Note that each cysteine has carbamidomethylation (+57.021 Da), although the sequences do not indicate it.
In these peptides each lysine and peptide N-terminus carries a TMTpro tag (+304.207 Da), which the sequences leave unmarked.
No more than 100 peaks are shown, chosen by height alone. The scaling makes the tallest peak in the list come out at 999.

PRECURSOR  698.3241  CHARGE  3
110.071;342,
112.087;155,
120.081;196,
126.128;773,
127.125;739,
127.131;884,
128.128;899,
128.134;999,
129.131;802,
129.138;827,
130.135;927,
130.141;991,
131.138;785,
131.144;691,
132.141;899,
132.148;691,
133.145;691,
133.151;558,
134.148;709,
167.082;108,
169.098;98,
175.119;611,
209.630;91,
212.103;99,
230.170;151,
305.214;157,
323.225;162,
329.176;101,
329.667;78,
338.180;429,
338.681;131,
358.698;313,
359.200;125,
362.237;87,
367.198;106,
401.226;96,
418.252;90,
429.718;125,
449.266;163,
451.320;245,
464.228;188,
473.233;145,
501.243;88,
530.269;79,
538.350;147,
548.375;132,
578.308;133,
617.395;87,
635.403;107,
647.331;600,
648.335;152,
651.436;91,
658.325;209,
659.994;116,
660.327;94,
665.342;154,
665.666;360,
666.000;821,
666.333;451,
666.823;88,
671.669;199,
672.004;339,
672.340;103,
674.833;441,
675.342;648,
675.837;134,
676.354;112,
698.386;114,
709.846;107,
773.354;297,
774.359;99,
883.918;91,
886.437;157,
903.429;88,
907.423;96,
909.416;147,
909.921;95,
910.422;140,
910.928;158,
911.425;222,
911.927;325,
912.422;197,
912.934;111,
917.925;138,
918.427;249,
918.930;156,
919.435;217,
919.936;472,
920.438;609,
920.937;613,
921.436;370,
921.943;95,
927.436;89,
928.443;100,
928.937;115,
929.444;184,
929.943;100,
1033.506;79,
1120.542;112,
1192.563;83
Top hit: GSES(ph)PNSFLDQESRR
P(correct): 99%
Elemental formula: C77[13C]7H135N24[15N]2O34P | Precursor mass error: -2.0 ppm | Intensity explained: 65% | Bond coverage: 7 of 14 | Observed mass: 2091.950 Da | Order not shown by the fragments: P5-D10, Q11-E12, S13-R14
Explained peaks: y1 at 175.119, y3 at 418.252, y3^2+ at 209.630, y5^2+ at 338.180, y11^2+ at 674.833, b1 at 362.237, b2 at 449.266, b3 at 578.308, y3-17 at 401.226, y4-17 at 530.269, y5-17 at 658.325, y5-18^2+ at 329.176, y5-17^2+ at 329.667, y6-17 at 773.354, y7-17 at 886.437, y8-17 at 1033.506, y9-17 at 1120.542, b4-98 at 647.331, parent-98^3+ at 665.666, internal-QESR at 501.243, immonium R-17 at 112.087, immonium F at 120.081, cleaved tag at 305.214, reporter ion at 126.128, reporter ion at 127.125, reporter ion at 127.131, reporter ion at 128.128, reporter ion at 128.134, reporter ion at 129.131, reporter ion at 129.138, reporter ion at 130.135, reporter ion at 130.141, reporter ion at 131.138, reporter ion at 131.144, reporter ion at 132.141, reporter ion at 132.148, reporter ion at 133.145, reporter ion at 133.151, reporter ion at 134.148, y5^2+ M+1 at 338.681, b4-98 M+1 at 648.335, parent-98^3+ M+1 at 666.000, parent-98^3+ M+2 at 666.333, y6-17 M+1 at 774.359

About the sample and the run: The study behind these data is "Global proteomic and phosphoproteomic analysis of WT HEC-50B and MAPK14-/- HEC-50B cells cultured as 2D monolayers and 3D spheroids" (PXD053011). The sample under study is from Homo sapiens. Sample conditions: strain: HEC-50B; material: cells; time: 12 days culture; extract: phosphopeptides (Fe-NTA enrichment); mixed conditions: wild type and MAPK14 knockout, 2D monolayer and 3D spheroid; fraction: 4. Protein digestion was performed with trypsin. Fragmentation: HCD; instrument: Orbitrap Exploris 480.